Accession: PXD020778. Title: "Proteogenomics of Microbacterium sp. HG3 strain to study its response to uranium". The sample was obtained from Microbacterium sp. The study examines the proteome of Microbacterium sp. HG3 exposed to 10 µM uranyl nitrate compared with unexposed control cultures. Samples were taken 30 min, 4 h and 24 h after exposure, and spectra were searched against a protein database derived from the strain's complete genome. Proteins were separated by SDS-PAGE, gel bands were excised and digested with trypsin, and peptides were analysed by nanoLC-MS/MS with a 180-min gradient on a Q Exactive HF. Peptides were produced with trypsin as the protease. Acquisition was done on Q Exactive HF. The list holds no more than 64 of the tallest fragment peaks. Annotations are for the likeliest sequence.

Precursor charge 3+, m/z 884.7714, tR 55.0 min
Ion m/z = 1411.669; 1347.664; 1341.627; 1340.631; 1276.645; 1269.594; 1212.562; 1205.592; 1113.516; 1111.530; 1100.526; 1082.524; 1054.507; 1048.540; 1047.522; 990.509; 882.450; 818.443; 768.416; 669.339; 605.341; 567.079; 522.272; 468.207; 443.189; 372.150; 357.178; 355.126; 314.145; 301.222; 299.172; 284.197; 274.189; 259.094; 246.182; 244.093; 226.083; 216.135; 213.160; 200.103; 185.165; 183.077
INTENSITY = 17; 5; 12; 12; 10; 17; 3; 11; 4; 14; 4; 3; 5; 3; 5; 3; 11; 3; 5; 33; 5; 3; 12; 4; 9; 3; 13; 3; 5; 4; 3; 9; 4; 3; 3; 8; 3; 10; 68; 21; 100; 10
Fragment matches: 274.19 y2, 522.27 y4, 669.34 y5, 882.45 y7, 1054.51 y9, 1111.53 y10, 1212.56 y11, 1269.59 y12, 1340.63 y13, 1411.67 y14, 213.16 b2, 284.20 b3, 768.42 b7, 605.34 y5-CH4SO, 990.51 y9-CH4SO, 1047.52 y10-CH4SO, 1205.59 y12-CH4SO, 1347.66 y14-CH4SO, 185.17 a2, 200.10 int. AQ, 216.14 int. SK, 226.08 int. NE-H2O, 244.09 int. NE, 259.09 int. EE, 299.17 int. VAQ, 314.15 int. AQN, 357.18 int. NEL, 372.15 int. QNE, 443.19 int. AQNE, 1341.63 y13 13C
Possible identities:
#1 LVAQNELEESKAAGTGGDNVFTM(+15.99)VR: firm
Elemental formula: C111H182N32O41S
Theoretical neutral mass: 2651.2861 Da
Precursor mass error: +2.4 ppm
Backbone bonds with an ion: 13 of 24